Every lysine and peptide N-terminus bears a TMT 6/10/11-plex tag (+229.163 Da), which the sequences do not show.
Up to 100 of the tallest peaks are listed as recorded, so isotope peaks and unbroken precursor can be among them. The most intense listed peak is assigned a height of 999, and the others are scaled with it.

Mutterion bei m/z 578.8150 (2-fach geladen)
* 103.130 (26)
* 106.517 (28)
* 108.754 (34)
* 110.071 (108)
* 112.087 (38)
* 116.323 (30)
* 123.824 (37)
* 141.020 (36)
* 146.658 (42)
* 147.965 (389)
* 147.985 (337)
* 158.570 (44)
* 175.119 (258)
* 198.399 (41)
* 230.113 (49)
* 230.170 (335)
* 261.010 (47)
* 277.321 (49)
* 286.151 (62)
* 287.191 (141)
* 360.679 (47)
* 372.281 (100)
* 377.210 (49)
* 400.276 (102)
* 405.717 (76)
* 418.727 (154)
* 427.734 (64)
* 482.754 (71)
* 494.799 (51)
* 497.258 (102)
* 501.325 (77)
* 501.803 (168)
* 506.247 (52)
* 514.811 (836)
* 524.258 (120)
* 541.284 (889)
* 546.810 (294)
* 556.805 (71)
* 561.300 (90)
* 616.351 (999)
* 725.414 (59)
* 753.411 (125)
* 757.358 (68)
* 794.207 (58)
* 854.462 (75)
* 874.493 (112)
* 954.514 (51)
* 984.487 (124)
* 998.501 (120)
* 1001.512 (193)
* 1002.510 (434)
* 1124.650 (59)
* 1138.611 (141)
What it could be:
  GITDHTQR	0.98
Modifications: only the fixed ones; Bonds covered: 7 of 7; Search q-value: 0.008; From protein: Cytoplasmic dynein 1 heavy chain 1 (DYNC1H1, A0A8C0S0J3); Protein positions: 3848-3855; Organism: Canis lupus; Neutral mass: 1155.615 Da; Stretches of unproven order: none
Peak labels: H immonium = 110.071, R-NH3 immonium = 112.087, y1 = 175.119, int TQ = 230.113, tag ion = 230.170, y2-NH3 = 286.151, b1 = 287.191, a2 = 372.281, b5²⁺ = 377.210, b2 = 400.276, b6-H2O²⁺ = 418.727, b6²⁺ = 427.734, b7-H2O²⁺ = 482.754, b3 = 501.325, y4-NH3 = 524.258, y4 = 541.284, b4 = 616.351, a5 = 725.414, b5 = 753.411, y6 = 757.358, b6 = 854.462

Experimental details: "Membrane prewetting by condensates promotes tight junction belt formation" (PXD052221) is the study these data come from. Organism(s): Canis lupus familiaris. Experimental condition: strain: MDCK-II. Proteolysis: trypsin. Mass spectrometer used: Orbitrap Fusion Lumos.